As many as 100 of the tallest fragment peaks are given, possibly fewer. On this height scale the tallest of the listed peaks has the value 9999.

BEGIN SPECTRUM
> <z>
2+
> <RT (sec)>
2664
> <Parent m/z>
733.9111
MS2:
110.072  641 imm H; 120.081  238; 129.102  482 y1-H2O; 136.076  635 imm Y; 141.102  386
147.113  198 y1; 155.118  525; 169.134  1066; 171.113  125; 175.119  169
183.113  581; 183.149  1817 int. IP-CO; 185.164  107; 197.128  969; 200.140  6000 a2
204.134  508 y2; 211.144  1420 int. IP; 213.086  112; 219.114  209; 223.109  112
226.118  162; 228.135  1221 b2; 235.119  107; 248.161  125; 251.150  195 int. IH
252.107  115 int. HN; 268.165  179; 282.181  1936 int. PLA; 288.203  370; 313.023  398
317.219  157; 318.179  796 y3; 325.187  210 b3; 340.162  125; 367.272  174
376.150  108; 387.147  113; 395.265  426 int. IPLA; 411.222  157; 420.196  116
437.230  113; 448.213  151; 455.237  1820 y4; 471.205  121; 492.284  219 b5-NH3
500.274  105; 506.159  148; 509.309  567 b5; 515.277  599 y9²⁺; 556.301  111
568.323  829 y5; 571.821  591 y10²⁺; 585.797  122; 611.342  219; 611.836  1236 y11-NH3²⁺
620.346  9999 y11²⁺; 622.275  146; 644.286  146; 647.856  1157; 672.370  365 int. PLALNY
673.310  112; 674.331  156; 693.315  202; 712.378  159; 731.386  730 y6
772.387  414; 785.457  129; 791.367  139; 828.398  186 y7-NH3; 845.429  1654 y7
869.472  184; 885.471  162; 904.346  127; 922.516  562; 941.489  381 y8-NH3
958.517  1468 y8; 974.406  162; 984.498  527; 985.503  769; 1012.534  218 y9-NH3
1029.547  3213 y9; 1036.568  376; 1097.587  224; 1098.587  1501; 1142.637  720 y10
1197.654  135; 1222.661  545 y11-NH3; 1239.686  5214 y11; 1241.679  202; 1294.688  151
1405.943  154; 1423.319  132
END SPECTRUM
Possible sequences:
1) NIPLALNYIHNGK (confidence 99%)
Modified residues: none
Formula: C67H107N19O18
Calculated mass: 1465.8041 Da
Cleavages seen: 11 of 12
Source protein: Zinc finger protein 521 (ZNF521, Q96K83)
Measured neutral mass: 1465.808 Da
Order not fixed by the main ion series: N1-I2

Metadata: The biological source of the sample is Homo sapiens. Proteins were digested with trypsin. Method used for fragmentation: HCD.